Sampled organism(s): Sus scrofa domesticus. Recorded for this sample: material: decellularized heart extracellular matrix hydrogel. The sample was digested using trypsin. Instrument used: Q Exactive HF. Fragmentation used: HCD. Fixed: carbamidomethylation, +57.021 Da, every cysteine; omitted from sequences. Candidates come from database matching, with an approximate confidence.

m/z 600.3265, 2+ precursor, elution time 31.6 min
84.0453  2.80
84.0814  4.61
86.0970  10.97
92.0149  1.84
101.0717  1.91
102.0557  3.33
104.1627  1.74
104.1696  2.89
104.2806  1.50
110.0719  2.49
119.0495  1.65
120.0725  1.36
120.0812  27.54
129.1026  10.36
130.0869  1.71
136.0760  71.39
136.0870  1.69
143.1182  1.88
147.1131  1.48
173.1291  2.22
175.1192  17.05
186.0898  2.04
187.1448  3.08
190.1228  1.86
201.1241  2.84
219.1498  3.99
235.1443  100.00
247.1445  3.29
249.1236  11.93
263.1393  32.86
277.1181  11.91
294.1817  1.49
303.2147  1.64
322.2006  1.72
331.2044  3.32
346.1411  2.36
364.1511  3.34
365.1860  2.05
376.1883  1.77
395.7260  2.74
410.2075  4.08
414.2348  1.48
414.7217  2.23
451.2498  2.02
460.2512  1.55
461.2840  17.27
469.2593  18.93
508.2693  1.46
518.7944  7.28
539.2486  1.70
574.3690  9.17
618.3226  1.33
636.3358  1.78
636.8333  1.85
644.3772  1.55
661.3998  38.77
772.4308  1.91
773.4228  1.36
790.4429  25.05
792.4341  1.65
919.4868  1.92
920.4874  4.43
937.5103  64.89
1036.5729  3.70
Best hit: YVFESIGTKR (very strong)
PTMs: none
Chemical formula: C55H86N14O16
Mass error: +3.2 ppm
Explained intensity: 90%
Backbone bonds with an ion: 8 of 9
Protein: Myosin-binding protein C, cardiac-type (A0A481B669)
Neutral mass: 1198.638 Da
Fragment assignments: 235.1443 -> a2; 136.0760 -> imm. Y; 937.5103 -> y8; 661.3998 -> y6; 263.1393 -> b2; 120.0812 -> imm. F; 790.4429 -> y7; 469.2593 -> y8 2+; 461.2840 -> y4; 175.1192 -> y1; 249.1236 -> internal-FE-CO; 277.1181 -> internal-FE; 86.0970 -> imm. L/I; 574.3690 -> y5; 518.7944 -> y9 2+; 84.0814 -> imm. K-NH3; 920.4874 -> y8-NH3; 410.2075 -> b3; 219.1498 -> internal-VF-CO; 1036.5729 -> y9; 364.1511 -> internal-FES; 102.0557 -> imm. E; 331.2044 -> y6 2+; 247.1445 -> internal-VF; 201.1241 -> internal-SI; 84.0453 -> imm. E-H2O; 395.7260 -> y7 2+; 346.1411 -> internal-FES-H2O; 173.1291 -> internal-SI-CO; 772.4308 -> y7-H2O; 376.1883 -> internal-VFE; 322.2006 -> y6-H2O 2+; 539.2486 -> b4; 303.2147 -> y2; 460.2512 -> y8-H2O 2+; 644.3772 -> y6-NH3; 773.4228 -> y7-NH3